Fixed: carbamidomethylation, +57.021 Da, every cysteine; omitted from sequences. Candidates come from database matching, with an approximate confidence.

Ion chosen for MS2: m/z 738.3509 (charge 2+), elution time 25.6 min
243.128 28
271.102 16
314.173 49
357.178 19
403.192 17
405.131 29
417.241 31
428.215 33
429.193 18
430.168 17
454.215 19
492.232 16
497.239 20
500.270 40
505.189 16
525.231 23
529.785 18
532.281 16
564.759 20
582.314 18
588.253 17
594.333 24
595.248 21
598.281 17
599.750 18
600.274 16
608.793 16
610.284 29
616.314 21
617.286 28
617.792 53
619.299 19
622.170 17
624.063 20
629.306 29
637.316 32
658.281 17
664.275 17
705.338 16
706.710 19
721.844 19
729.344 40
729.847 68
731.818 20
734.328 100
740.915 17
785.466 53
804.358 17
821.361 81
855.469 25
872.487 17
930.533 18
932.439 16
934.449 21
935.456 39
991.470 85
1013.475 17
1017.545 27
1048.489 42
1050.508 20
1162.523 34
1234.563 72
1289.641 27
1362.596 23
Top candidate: IQ(+0.98)ANGGLSDSDIER (strong); alternatively IQAN(+0.98)GGLSDSDIER (very weak)
Same sequence; the site is what is uncertain.
Theoretical neutral mass: 1474.6900 Da | Error: -1.8 ppm | Intensity explained: 38% | Bond coverage: 11 of 13 | Protein: Chaperone protein DnaK (dnaK, P20442) | Protein positions: 496-509 | Species: Caulobacter vibrioides | Precursor neutral mass: 1474.687 Da | Order not shown by the fragments: I12-R14
Interpreted peaks (top candidate):
243.128 28 ?
271.102 16 ?
314.173 49 b3
357.178 19 ?
403.192 17 ?
405.131 29 ?
417.241 31 y3
428.215 33 b4
429.193 18 ?
430.168 17 ?
454.215 19 ?
492.232 16 ?
497.239 20 ?
500.270 40 ?
505.189 16 ?
525.231 23 b6-NH3
529.785 18 ?
532.281 16 y4
564.759 20 ?
582.314 18 ?
588.253 17 ?
594.333 24 ?
595.248 21 ?
598.281 17 ?
599.750 18 ?
600.274 16 ?
608.793 16 ?
610.284 29 ?
616.314 21 ?
617.286 28 y12++
617.792 53 ?
619.299 19 y5
622.170 17 ?
624.063 20 ?
629.306 29 ?
637.316 32 ?
658.281 17 ?
664.275 17 ?
705.338 16 ?
706.710 19 ?
721.844 19 ?
729.344 40 prec-H2O++
729.847 68 prec-NH3++
731.818 20 ?
734.328 100 y6
740.915 17 ?
785.466 53 ?
804.358 17 ?
821.361 81 y7
855.469 25 ?
872.487 17 ?
930.533 18 ?
932.439 16 ?
934.449 21 y8
935.456 39 ?
991.470 85 y9
1013.475 17 ?
1017.545 27 ?
1048.489 42 y10
1050.508 20 ?
1162.523 34 y11
1234.563 72 ?
1289.641 27 ?
1362.596 23 y13

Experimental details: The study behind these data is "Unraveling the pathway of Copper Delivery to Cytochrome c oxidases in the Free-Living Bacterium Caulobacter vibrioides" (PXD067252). Source species: Caulobacter vibrioides NA1000. Recorded for this sample: strain: NA1000; material: whole cells. Digestion was done with trypsin. What were the spectra measured on? timsTOF Pro.